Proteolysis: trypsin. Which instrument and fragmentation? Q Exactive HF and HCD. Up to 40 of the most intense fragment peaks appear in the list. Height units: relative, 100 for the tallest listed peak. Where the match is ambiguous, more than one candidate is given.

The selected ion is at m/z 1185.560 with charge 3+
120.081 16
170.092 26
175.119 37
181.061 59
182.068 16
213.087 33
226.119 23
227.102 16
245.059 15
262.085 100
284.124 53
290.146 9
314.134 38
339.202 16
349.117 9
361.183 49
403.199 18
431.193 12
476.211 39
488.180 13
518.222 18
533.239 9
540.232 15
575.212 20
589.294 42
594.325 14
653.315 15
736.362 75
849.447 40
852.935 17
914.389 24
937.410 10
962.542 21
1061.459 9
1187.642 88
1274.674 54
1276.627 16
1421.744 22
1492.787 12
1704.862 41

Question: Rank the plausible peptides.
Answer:
- NM(+15.99)PESPEIFEQAM(+15.99)SNLPDAFSPQLLFLDADR (99%)

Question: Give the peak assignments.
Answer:
| m/z | ion |
|---|---|
| 175.119 | y1 |
| 290.146 | y2 |
| 361.183 | y3 |
| 476.211 | y4 |
| 589.294 | y5 |
| 736.362 | y6 |
| 849.447 | y7 |
| 1187.642 | y10 |
| 594.325 | y10^2 |
| 1274.674 | y11 |
| 1421.744 | y12 |
| 1492.787 | y13 |
| 1704.862 | y15 |
| 852.935 | y15^2 |
| 262.085 | b2 |
| 488.180 | b4 |
| 575.212 | b5 |
| 914.389 | b8 |
| 1061.459 | b9 |
| 245.059 | b2-17 |
| 213.087 | int(PD) |
| 226.119 | int(PQ) |
| 227.102 | int(PE) |
| 284.124 | int(PDA) |
| 314.134 | int(PES) |
| 339.202 | int(PQL) |
| 349.117 | int(M(+15.99)SN) |
| 403.199 | int(AFSP) |
| 431.193 | int(PDAF) |
| 518.222 | int(PDAFS) |
| 540.232 | int(PESPE) |
| 653.315 | int(PESPEI) |
| 120.081 | Imm-F |

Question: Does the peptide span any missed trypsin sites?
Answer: No.